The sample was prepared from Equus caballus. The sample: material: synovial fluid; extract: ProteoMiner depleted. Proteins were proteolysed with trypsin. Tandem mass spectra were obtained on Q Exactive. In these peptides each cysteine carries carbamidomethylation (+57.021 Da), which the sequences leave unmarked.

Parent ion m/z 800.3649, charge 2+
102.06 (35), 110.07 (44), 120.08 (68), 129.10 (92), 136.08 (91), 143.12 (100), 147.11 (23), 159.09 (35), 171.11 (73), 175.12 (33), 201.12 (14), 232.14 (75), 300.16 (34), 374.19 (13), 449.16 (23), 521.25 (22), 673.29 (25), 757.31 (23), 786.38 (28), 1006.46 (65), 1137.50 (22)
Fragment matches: 102.06 [E immonium] | 136.08 [Y immonium] | 143.12 [a2] | 171.11 [b2] | 175.12 [y1] | 232.14 [y2] | 300.16 [b3] | 673.29 [y5] | 786.38 [y6] | 1006.46 [y8] | 1137.50 [y9]
Proposed peptide: GLEYMGYIYYDGR - confident, 99%
Elemental formula: C74H102N16O22S | Calculated mass: 1598.7075 Da | Matched intensity: 62% | Bond coverage: 8 of 12 | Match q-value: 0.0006 | Order not fixed by the main ion series: G1-L2, G6-Y7, Y9-D11